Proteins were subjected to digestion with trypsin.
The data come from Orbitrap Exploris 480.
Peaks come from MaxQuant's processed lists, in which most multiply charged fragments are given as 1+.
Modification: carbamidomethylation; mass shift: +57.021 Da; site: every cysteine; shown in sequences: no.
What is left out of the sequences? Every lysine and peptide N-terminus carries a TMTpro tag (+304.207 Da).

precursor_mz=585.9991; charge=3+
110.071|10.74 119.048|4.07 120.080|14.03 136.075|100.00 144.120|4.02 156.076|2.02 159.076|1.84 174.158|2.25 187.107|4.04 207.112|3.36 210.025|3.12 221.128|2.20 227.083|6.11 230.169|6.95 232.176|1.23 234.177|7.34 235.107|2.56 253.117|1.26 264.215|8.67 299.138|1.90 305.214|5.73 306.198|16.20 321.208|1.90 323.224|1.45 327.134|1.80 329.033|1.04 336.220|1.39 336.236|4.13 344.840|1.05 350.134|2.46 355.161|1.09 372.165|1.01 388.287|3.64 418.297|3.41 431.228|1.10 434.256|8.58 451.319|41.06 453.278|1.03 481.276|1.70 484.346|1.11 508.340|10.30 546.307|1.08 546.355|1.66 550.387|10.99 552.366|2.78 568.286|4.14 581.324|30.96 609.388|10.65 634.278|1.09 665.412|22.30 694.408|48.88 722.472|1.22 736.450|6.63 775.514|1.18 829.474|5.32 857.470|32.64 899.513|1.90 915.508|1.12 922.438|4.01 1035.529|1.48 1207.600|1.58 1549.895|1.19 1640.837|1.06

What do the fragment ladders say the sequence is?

The precursor at m/z 585.9991 with charge 3+ has a neutral mass of 1754.975 Da.

y ions read from the C-terminal end; the starting point is water plus a proton (19.018):
y1 451.319: +432.301 = K(+304.21)
y2 550.387: +99.068 = V
y3 665.412: +115.025 = D
y4 736.450: +71.038 = A
y5 899.513: +163.063 = Y
Subtract the last y ion from the whole peptide (MH+): 856.47 = a gap, not read here

In the b series, reading runs from the N-terminus and begins at a proton (1.007):
b1 434.256: +433.249 = E with the terminal +304.21
b2 581.324: +147.068 = F
b3 694.408: +113.084 = L/I
b4 857.470: +163.062 = Y

So the match is EFIYYADVK, and its mass works out to 1754.974 Da. These steps cannot tell L from I.

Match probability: 99%
Peak labels: 451.319 is y_1, 550.387 is y_2, 665.412 is y_3, 736.450 is y_4, 899.513 is y_5, 434.256 is b_1, 581.324 is b_2, 694.408 is b_3, 857.470 is b_4, 829.474 is a_4, 207.112 is internal YA-CO, 235.107 is internal YA, 299.138 is internal YY-CO, 327.134 is internal YY, 350.134 is internal YAD, 120.080 is imm(F), 136.075 is imm(Y), 305.214 is cleaved tag